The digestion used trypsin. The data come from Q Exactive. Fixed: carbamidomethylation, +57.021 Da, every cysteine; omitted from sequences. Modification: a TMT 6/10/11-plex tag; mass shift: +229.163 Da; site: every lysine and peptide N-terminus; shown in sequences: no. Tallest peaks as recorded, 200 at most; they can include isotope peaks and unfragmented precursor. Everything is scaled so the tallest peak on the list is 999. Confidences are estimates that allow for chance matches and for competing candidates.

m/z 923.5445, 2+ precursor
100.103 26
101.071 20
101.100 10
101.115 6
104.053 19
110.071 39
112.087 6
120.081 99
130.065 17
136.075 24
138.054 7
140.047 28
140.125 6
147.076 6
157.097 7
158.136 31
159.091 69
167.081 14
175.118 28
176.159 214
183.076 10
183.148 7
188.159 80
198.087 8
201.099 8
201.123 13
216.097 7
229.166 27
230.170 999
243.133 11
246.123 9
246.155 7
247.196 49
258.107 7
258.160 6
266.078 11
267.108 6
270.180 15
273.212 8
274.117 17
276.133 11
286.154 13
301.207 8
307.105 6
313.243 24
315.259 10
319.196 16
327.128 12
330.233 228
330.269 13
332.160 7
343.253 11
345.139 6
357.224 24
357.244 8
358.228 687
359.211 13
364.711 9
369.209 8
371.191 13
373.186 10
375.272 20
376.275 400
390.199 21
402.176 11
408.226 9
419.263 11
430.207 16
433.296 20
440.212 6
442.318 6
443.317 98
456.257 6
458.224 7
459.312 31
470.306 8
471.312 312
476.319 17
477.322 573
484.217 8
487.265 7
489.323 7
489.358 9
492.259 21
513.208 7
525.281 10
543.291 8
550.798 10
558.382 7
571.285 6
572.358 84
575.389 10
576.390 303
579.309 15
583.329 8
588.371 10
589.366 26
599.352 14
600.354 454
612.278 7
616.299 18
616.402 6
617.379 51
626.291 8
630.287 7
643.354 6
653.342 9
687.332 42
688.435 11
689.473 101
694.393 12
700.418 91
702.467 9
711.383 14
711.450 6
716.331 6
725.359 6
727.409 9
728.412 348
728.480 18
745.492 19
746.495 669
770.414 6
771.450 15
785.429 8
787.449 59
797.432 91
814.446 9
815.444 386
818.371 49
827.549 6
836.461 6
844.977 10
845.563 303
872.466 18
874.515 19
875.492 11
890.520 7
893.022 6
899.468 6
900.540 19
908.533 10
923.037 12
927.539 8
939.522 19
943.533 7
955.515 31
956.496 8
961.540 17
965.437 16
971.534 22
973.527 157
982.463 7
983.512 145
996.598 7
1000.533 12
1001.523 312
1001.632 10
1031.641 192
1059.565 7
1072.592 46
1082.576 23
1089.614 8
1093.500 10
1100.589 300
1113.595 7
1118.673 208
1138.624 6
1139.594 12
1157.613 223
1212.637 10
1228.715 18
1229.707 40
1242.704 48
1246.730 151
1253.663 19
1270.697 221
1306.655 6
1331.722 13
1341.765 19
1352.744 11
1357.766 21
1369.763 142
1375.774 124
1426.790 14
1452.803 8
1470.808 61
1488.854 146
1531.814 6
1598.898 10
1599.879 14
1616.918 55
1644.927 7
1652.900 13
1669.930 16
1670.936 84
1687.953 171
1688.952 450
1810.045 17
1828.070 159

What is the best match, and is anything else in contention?
  QLEQSWVGLVTK [confident, 99%]

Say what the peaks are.
101.071 imm. Q, 157.097 internal VG, 159.091 imm. W, 198.087 internal QS-H2O, 201.123 internal VT, 216.097 internal QS, 230.170 whole tag, 243.133 internal LE, 246.123 internal SW-CO, 258.107 internal EQ, 258.160 internal WV-CO, 270.180 internal VGL, 274.117 internal SW, 286.154 internal WV, 327.128 internal EQS-H2O, 330.233 a1, 345.139 internal EQS, 358.228 b1, 371.191 internal LEQ, 373.186 internal SWV, 376.275 y1, 402.176 internal QSW, 430.207 internal SWVG, 443.317 a2, 456.257 internal WVGL, 458.224 internal LEQS, 459.312 y2-H2O, 471.312 b2, 477.322 y2, 558.382 y3-H2O, 572.358 a3, 576.390 y3, 583.329 b3-NH3, 600.354 b3, 689.473 y4, 700.418 a4, 711.383 b4-NH3, 728.412 b4, 728.480 y5-H2O, 746.495 y5, 787.449 a5, 797.432 b5-H2O, 815.444 b5, 827.549 y6-H2O, 845.563 y6, 973.527 a6, 983.512 b6-H2O, 1001.523 b6, 1031.641 y7, 1072.592 a7, 1082.576 b7-H2O, 1100.589 b7, 1118.673 y8, 1139.594 b8-H2O, 1157.613 b8, 1228.715 y9-H2O, 1229.707 y9-NH3, 1242.704 a9, 1246.730 y9, 1253.663 b9-NH3, 1270.697 b9, 1341.765 a10, 1352.744 b10-NH3, 1357.766 y10-H2O, 1369.763 b10, 1375.774 y10, 1452.803 b11-H2O, 1470.808 b11, 1488.854 y11

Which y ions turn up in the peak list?
y1, y2, y3, y4, y5, y6, y7, y8, y9, y10 and y11.

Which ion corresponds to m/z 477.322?
mz=477.322; ion=y2; description=the last 2 residues (TK), charge 1+

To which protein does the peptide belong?
Pre-mRNA-splicing factor SPF27 (NEMVEDRAFT_v1g168072, A7S9N3), residues 176 to 187 (shared; other genes: 1).